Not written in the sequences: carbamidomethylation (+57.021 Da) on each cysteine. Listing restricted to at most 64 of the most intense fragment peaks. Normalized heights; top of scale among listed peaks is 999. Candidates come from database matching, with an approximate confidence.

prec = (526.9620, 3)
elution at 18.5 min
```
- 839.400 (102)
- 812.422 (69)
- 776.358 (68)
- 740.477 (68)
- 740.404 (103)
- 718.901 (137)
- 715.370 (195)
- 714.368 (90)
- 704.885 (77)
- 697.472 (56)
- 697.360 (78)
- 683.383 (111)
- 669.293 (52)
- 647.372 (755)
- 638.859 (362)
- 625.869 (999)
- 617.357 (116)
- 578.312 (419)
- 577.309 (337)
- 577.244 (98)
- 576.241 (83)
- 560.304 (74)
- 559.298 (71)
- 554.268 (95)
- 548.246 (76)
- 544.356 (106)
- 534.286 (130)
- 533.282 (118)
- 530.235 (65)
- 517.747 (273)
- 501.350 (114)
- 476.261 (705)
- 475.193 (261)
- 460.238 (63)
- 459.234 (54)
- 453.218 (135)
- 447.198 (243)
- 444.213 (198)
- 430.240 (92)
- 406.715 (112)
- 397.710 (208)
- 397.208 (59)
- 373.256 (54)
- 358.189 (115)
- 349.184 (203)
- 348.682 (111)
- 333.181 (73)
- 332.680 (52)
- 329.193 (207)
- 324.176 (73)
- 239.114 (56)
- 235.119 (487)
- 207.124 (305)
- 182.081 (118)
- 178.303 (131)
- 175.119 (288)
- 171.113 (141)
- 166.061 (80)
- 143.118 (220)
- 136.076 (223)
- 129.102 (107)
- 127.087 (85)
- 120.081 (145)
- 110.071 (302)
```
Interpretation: VADPERGNPVK[Carbamyl]VVR
How sure: favoured, 80%
Observed mass: 1577.864 Da
Annotated peaks:
- 143.118: a2
- 171.113: b2
- 175.119: y1
- 373.256: y3
- 544.356: y4
- 554.268: internal-PERGN
- 638.859: y11-17^2
- 647.372: y11^2
- 704.885: y12^2
- 740.404: y13^2
- 740.477: y6
- 839.400: b8

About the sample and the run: Sample from Scylla paramamosain. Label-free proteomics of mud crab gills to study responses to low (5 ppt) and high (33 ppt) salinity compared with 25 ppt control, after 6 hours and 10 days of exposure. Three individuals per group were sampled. Cleaved with trypsin. Mass spectrometer Orbitrap Fusion Lumos, fragmentation HCD.